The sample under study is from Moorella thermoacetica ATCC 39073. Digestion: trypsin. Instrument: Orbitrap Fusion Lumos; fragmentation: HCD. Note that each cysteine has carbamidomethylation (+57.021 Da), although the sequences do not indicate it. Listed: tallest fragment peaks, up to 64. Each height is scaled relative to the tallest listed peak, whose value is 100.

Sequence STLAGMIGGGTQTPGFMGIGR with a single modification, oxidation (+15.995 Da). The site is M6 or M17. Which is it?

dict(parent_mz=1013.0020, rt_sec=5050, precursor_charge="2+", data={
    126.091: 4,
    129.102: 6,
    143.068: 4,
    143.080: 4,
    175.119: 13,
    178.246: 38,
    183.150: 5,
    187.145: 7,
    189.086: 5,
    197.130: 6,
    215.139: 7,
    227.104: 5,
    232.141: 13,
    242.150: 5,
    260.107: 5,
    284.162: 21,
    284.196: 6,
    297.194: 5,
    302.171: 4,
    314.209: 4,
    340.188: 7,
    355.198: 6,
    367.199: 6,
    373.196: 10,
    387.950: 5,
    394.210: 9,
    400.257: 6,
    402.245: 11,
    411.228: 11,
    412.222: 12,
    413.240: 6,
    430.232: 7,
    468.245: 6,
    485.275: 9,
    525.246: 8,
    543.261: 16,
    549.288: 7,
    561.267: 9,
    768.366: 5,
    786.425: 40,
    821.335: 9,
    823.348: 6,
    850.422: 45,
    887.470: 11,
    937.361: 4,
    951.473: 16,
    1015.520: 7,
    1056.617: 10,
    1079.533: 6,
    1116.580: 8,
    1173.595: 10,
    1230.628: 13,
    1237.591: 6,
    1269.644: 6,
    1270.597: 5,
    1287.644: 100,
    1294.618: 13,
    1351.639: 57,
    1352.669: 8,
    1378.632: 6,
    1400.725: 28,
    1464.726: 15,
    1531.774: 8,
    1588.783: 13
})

ion(s): y8 at 850.422, y9 at 951.473 and y14 at 1351.639 | fits: M17 | does not fit: M6. Position of the modification: M17. Written out: STLAGMIGGGTQTPGFM[+15.9949]GIGR.

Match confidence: secure, 99%
Assignments: y1 = 175.119 | b2 = 189.086 | y2 = 232.141 | int(LAG) = 242.150 | int(AGM) = 260.107 | b3-H2O = 284.162 | b3 = 302.171 | b4-H2O = 355.198 | y4 = 402.245 | b5-H2O = 412.222 | b5 = 430.232 | b6-H2O = 543.261 | y5 = 549.288 | b6 = 561.267 | y8-CH4SO = 786.425 | y8 = 850.422 | y9-CH4SO = 887.470 | y9 = 951.473 | y10 = 1079.533 | y11-CH4SO = 1116.580 | y12-CH4SO = 1173.595 | y13-CH4SO = 1230.628 | y12 = 1237.591 | y14-CH4SO = 1287.644 | y13 = 1294.618 | y14 = 1351.639 | y15-CH4SO = 1400.725 | y15 = 1464.726 | y16-CH4SO = 1531.774 | y17-CH4SO = 1588.783